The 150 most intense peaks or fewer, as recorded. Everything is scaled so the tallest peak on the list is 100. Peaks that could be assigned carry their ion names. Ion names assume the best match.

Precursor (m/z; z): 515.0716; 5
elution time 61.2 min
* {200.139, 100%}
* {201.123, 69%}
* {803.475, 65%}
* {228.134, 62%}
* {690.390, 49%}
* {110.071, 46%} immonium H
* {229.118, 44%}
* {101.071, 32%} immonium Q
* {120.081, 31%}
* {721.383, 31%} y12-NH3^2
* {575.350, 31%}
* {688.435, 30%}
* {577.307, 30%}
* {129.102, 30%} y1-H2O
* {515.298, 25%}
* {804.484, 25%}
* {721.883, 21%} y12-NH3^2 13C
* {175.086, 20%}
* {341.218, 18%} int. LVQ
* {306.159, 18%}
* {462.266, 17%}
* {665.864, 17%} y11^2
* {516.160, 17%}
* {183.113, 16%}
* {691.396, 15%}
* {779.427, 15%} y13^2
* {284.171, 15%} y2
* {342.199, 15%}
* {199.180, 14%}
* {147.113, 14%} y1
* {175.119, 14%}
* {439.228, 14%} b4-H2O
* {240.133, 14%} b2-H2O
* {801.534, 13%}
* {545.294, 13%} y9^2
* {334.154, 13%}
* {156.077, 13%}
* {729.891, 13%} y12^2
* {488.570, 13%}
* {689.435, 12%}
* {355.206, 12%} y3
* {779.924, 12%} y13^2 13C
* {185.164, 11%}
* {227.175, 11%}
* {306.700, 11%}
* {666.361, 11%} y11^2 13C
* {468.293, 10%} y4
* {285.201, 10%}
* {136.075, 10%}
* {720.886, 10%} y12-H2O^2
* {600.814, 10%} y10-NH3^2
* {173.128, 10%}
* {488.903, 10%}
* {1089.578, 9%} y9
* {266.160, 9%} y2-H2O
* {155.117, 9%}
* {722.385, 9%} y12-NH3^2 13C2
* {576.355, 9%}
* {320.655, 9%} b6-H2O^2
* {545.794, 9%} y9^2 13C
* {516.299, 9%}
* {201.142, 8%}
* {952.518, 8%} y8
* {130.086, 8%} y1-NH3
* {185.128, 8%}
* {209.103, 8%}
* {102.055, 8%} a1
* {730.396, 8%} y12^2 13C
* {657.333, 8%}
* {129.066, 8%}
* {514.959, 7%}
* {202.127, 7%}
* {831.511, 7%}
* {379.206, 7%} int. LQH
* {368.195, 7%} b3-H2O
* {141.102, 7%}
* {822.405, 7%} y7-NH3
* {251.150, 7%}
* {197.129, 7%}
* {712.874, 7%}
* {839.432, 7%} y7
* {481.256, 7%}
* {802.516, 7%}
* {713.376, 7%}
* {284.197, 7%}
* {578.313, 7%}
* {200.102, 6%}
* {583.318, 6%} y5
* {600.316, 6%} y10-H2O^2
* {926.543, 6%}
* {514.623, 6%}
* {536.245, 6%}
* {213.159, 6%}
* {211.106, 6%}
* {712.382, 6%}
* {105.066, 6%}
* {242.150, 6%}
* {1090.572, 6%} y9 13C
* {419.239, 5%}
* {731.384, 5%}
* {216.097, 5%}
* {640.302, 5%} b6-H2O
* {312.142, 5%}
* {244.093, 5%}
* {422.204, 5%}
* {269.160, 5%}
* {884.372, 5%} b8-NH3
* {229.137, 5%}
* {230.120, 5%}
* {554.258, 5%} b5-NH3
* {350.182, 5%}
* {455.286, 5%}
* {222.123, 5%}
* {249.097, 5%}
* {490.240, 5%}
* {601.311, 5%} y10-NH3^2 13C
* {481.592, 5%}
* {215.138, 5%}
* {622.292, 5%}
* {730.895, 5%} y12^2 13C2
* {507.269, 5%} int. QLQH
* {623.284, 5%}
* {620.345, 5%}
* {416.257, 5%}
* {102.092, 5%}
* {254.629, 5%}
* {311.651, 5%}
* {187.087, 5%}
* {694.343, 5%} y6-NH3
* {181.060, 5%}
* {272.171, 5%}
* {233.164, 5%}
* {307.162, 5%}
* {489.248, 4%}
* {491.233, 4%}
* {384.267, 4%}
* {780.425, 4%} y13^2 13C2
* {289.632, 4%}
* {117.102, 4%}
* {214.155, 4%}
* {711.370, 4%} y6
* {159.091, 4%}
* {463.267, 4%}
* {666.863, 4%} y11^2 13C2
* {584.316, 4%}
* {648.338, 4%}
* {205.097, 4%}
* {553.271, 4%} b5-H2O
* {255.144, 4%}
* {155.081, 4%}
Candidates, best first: {"EKQANSQDLVQLQHLQQDLAHK": "99%"}
Elemental formula: C109H179N35O37 | Theoretical neutral mass: 2570.3201 Da | Share of listed intensity explained: 30% | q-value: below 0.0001 | Protein: Aluminum tubes, isoform G (alt, Q960Y8) | Location: 433-454 | Neutral mass: 2570.322 Da

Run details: The sample originates from Drosophila melanogaster. Proteolytic enzyme: trypsin. Run on Q Exactive, fragmented with HCD.